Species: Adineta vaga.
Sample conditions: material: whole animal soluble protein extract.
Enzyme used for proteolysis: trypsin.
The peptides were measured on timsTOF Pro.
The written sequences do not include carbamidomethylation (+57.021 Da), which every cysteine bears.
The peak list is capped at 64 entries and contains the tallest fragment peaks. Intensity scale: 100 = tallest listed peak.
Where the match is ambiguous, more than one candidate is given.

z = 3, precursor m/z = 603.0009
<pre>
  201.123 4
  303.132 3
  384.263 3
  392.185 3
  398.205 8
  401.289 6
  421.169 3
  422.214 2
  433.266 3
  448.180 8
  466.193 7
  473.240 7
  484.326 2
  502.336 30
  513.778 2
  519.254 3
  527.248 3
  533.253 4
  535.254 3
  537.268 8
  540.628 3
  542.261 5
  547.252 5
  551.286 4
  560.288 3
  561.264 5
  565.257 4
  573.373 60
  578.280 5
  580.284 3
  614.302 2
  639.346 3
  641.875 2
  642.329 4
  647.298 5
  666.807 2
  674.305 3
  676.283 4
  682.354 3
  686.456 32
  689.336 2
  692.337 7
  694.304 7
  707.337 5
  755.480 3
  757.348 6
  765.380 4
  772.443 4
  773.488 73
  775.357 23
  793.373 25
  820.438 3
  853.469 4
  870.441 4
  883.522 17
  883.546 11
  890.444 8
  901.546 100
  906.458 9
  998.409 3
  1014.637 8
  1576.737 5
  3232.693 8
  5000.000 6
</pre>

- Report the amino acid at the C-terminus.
  Arginine, symbol R.

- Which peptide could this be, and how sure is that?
  1) EVVYSNTIQSLATIIR	99%

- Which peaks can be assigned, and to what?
  401.289 y3 | 502.336 y4 | 573.373 y5 | 686.456 y6 | 773.488 y7 | 901.546 y8 | 1014.637 y9 | 578.280 b5 | 793.373 b7 | 906.458 b8 | 384.263 y3-17 | 484.326 y4-18 | 755.480 y7-18 | 883.546 y8-18 | 473.240 b4-18 | 775.357 b7-18 | 201.123 a2 | 765.380 a7 | 303.132 SNT internal | 466.193 YSNT internal